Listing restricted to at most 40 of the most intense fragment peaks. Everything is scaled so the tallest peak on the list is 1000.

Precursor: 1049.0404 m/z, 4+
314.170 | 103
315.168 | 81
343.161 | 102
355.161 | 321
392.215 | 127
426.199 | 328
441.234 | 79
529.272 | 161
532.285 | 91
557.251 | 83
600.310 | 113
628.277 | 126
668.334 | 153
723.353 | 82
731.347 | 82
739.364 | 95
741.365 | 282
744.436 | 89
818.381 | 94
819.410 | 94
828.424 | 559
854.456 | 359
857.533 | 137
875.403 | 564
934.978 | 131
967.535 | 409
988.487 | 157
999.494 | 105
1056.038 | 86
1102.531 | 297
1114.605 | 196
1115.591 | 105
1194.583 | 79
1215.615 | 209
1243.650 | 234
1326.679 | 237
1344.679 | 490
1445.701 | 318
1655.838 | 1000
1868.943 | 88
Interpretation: FGNTHALILFETPQEALEAIEGGVPITELNIGSMAHSTGK, 99%
Mods: none | Elemental formula: C186H294N48O60S | Monoisotopic mass: 4192.1151 Da | Share of listed intensity explained: 90% | Bonds covered: 22 of 39 | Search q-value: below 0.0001 | Protein's organism: Streptococcus mutans | Measured neutral mass: 4192.132 Da
Labelled peaks: 314.170 = EAL internal | 343.161 = EGGV internal | 355.161 = PQE internal | 392.215 = y4+ | 426.199 = PQEA internal | 441.234 = PITE internal | 529.272 = y5+ | 557.251 = b5+ | 600.310 = y6+ | 628.277 = b6+ | 723.353 = y14++ | 731.347 = y7+ | 741.365 = b7+ | 818.381 = y8+ | 819.410 = y16-H2O++ | 828.424 = y16++ | 854.456 = b8+ | 875.403 = y9+ | 934.978 = y19++ | 967.535 = b9+ | 988.487 = y10+ | 999.494 = y20++ | 1056.038 = y21++ | 1102.531 = y11+ | 1114.605 = b10+ | 1215.615 = y12+ | 1243.650 = b11+ | 1326.679 = b12-H2O+ | 1344.679 = b12+ | 1445.701 = y14+ | 1655.838 = y16+ | 1868.943 = y19+

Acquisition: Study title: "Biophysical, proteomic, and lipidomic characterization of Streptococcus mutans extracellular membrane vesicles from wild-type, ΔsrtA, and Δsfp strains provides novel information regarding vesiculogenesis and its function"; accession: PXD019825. Sample from Streptococcus mutans serotype C. The sample: material: cytoplasmic membrane; medium: Terleckyj defined medium; genotype: sfp deletion. The digestion used trypsin. The peptides were measured on Q Exactive HF.